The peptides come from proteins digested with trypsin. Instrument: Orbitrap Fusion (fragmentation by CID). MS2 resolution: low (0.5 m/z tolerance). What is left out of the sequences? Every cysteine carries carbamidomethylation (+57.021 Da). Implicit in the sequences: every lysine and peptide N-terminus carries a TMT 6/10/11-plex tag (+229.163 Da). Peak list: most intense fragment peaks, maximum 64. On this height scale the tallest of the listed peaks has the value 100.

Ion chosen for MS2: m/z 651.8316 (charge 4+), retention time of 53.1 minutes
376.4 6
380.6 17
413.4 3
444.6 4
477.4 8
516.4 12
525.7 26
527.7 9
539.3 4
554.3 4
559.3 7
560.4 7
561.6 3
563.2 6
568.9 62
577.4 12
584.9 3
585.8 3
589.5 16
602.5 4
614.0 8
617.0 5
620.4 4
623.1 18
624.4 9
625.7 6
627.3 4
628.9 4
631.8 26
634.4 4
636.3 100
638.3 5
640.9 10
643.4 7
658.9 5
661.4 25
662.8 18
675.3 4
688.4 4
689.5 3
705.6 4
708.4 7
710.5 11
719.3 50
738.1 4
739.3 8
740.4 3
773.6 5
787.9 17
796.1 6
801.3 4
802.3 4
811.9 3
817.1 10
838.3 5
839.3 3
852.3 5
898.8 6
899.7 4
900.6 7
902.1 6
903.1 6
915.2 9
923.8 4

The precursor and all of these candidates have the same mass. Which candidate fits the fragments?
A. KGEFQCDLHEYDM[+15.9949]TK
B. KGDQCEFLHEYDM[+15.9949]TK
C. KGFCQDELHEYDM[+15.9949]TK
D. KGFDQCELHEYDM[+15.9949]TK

Choice B (KGDQCEFLHEYDM[+15.9949]TK).

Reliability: confident, 99%
Assigned peaks: y1 (376.4) | b3++ (380.6) | y2 (477.4) | y6++ (516.4) | b9+++ (525.7) | b11+++ (623.1) | y3 (624.4) | b7++ (662.8) | b8++ (719.3) | y4 (739.3) | y4 isotope (740.4) | b9++ (787.9)